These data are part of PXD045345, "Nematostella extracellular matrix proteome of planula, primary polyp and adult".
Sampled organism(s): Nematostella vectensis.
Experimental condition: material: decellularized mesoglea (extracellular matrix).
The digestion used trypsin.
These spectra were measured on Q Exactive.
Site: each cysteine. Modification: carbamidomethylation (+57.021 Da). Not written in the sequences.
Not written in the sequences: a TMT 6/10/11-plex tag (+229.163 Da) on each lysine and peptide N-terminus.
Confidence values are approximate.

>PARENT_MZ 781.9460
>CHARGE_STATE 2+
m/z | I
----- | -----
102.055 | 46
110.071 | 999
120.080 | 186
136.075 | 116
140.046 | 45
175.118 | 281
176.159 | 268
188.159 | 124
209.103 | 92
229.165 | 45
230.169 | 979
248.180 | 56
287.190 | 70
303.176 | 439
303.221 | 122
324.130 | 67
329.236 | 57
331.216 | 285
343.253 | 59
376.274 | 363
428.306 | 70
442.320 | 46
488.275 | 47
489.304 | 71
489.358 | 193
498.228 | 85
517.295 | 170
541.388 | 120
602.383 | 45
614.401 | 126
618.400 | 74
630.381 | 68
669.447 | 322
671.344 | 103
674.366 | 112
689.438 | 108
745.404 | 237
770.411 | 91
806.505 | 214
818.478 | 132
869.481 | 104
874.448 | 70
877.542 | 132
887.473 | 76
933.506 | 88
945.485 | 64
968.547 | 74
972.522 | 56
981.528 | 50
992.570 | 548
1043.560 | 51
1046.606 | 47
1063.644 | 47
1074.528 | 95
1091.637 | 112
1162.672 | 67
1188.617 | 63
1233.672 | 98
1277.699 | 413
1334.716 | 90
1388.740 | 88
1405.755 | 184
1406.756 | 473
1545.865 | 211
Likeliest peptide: TWLDEAELK 99%
Molecular formula: C66[13C]8H117N13[15N]2O21
Theoretical neutral mass: 1561.8758 Da
Share of listed intensity explained: 31%
Source protein: Calponin-homology (CH) domain-containing protein (NEMVEDRAFT_v1g211305, A7SF38)
Position in protein: 1427-1435
Measured neutral mass: 1561.877 Da
Explained peaks: y1+ 376.274, y2+ 489.358, y3+ 618.400, y4+ 689.438, y5+ 818.478, y6+ 933.506, b1+ 331.216, b2+ 517.295, b3+ 630.381, b4+ 745.404, b5+ 874.448, b6+ 945.485, b7+ 1074.528, a1+ 303.221, a2+ 489.304, a3+ 602.383, imm(E) 102.055, tag ion 230.169